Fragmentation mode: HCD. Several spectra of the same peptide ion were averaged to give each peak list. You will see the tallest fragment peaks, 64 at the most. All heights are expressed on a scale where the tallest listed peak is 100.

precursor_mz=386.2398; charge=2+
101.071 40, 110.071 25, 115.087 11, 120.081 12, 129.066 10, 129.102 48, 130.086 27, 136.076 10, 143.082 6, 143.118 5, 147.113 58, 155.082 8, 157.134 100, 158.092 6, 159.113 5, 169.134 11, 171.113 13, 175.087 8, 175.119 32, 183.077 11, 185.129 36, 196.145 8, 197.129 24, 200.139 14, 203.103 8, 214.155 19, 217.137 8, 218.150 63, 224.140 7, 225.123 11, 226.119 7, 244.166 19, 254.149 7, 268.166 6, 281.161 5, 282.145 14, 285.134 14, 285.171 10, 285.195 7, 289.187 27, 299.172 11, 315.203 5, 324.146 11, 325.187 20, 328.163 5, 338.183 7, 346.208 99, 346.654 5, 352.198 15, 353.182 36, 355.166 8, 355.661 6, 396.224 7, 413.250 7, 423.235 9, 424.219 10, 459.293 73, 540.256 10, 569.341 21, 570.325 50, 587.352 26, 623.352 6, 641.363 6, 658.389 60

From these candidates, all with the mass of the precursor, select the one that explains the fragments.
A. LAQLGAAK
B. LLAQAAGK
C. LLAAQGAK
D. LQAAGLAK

Answer: A (LAQLGAAK).

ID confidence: 99%
Ions assigned: 101.071 (immonium Q), 115.087 (int(AA-CO)), 129.066 (int(GA)), 129.102 (y1-H2O), 130.086 (y1-NH3), 143.082 (int(AA)), 143.118 (int(LG-CO)), 147.113 (y1), 157.134 (a2), 171.113 (int(LG)), 185.129 (b2), 200.139 (y2-H2O), 218.150 (y2), 285.195 (a3), 289.187 (y3), 299.172 (int(QLG)), 346.208 (y4), 459.293 (y5), 570.325 (y6-NH3), 587.352 (y6), 641.363 (y7-NH3), 658.389 (y7)